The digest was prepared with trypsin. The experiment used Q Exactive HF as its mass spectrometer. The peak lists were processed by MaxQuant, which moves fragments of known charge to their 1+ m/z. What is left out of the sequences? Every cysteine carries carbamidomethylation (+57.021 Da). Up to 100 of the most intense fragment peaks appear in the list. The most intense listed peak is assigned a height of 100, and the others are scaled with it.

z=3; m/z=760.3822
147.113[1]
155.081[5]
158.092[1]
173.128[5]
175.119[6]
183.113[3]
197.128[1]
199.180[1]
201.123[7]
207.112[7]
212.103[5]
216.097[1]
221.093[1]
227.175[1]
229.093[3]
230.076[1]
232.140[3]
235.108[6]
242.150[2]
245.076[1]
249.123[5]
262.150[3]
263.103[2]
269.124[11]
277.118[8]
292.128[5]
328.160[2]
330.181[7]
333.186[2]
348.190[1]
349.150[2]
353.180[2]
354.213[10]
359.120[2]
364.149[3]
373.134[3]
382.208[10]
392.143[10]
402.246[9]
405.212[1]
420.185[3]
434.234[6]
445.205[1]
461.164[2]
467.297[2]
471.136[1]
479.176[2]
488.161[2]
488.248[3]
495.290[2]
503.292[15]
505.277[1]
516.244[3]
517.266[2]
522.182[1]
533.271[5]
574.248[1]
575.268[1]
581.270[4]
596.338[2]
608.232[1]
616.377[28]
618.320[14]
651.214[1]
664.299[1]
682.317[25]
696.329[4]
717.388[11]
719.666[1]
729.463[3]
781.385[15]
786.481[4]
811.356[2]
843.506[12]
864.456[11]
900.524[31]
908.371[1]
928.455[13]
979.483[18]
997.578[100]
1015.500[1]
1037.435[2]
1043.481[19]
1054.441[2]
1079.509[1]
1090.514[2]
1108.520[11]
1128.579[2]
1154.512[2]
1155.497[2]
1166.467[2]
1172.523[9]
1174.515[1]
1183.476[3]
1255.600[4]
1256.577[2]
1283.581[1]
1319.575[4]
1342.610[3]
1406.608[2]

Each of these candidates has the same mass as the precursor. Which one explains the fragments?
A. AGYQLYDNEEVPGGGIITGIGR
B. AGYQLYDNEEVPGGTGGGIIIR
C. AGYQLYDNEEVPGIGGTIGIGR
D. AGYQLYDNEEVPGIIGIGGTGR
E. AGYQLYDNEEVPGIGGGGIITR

Candidate A: AGYQLYDNEEVPGGGIITGIGR. b and y ions that find a matching peak: 17 for A, 12 for B, 14 for C, 13 for D and 12 for E.

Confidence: 99%
What each peak is: 175.119 y1, 232.140 y2, 402.246 y4, 503.292 y5, 616.377 y6, 729.463 y7, 786.481 y8, 843.506 y9, 900.524 y10, 997.578 y11, 292.128 b3, 420.185 b4, 533.271 b5, 696.329 b6, 811.356 b7, 1054.441 b9, 1183.476 b10, 158.092 y1-NH3, 516.244 b5-NH3, 908.371 b8-NH3, 1166.467 b10-NH3, 505.277 a5, 1155.497 a10, 155.081 int(PG), 197.128 int(VP), 199.180 int(II-CO), 212.103 int(PGG), 221.093 int(GY), 227.175 int(II), 230.076 int(DN), 242.150 int(QL), 269.124 int(PGGG), 349.150 int(GYQ), 359.120 int(DNE), 373.134 int(NEE), 382.208 int(PGGGI), 405.212 int(YQL), 488.161 int(DNEE), 495.290 int(PGGGII), 522.182 int(YDNE)